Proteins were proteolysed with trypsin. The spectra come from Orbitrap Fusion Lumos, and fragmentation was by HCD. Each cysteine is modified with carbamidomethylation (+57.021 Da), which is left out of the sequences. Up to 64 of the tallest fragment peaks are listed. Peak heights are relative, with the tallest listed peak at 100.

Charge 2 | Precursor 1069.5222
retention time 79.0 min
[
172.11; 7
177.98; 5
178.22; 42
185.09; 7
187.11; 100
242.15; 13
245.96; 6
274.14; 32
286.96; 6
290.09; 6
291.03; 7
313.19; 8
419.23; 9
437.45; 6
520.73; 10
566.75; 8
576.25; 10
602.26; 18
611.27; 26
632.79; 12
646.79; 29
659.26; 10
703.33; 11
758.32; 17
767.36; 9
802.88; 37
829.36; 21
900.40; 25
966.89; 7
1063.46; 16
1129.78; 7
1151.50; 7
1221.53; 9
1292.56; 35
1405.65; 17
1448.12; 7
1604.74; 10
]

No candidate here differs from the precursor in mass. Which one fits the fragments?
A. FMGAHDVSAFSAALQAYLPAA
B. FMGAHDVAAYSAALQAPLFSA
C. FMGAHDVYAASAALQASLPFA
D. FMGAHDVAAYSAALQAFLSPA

Candidate D.

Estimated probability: 99%
Peak identities: 187.11 y2 | 802.88 b16^2 | 1292.56 b13 | 274.14 y3 | 646.79 b13^2 | 611.27 b12^2 | 900.40 b9 | 829.36 b8 | 602.26 b12-18^2 | 1405.65 b14 | 758.32 b7 | 1063.46 b10 | 242.15 int(LQ) | 703.33 b14^2 | 1604.74 b16 | 659.26 b6 | 1221.53 b12 | 767.36 b15^2 | 419.23 int(AFLS) | 566.75 b11-18^2 | 313.19 int(ALQ) | 185.09 int(SP)